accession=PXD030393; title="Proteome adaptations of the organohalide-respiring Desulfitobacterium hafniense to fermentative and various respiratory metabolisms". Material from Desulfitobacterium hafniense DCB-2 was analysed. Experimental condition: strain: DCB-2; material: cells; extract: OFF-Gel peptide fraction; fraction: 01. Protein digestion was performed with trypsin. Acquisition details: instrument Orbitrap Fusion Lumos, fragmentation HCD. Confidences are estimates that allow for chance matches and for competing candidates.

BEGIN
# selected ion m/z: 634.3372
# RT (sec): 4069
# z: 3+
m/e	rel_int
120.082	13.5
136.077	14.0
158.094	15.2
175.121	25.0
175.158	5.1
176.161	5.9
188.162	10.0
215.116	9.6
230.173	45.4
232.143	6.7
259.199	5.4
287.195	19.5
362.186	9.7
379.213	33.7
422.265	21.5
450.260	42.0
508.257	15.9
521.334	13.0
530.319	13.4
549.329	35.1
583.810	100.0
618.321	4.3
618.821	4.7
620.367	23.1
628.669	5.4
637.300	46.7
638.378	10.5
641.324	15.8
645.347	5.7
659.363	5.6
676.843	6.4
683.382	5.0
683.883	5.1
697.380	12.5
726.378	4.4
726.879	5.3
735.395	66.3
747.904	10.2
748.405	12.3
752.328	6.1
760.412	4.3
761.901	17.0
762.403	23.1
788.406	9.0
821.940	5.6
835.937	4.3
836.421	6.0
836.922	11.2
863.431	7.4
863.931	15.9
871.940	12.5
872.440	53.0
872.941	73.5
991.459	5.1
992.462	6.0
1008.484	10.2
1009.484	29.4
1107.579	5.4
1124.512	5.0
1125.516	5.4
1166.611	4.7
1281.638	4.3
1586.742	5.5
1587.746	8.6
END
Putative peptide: (tmt)-GYVAN(deam)GK(tmt)DEEFGR
Confidence: confident, 99%
Mods: a TMT 6/10/11-plex tag on the N-terminus, deamidation on N5 and a TMT 6/10/11-plex tag on K7
Calculated monoisotopic mass: 1899.9732 Da
Mass error: +8.7 ppm
Bond coverage: 11 of 12
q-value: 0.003
Annotation: [(120.08, "F immonium"), (136.08, "Y immonium"), (158.09, "y1-NH3"), (175.12, "y1"), (215.12, "y2-NH3"), (230.17, "tag ion"), (232.14, "y2"), (259.20, "a1"), (287.20, "b1"), (362.19, "y3-NH3"), (379.21, "y3"), (422.27, "a2"), (450.26, "b2"), (508.26, "y4"), (521.33, "a3"), (530.32, "int. N(deam)GK(tmt)"), (549.33, "b3"), (583.81, "y8^2"), (620.37, "b4"), (637.30, "y5"), (641.32, "y9^2"), (645.35, "int. N(deam)GK(tmt)D"), (659.36, "int. GK(tmt)DE"), (676.84, "y10^2"), (697.38, "b9^2"), (726.38, "y11^2"), (726.88, "y11^2 13C"), (735.40, "b5"), (752.33, "y6"), (761.90, "b10^2"), (762.40, "b10^2 13C"), (1166.61, "y8"), (1281.64, "y9")]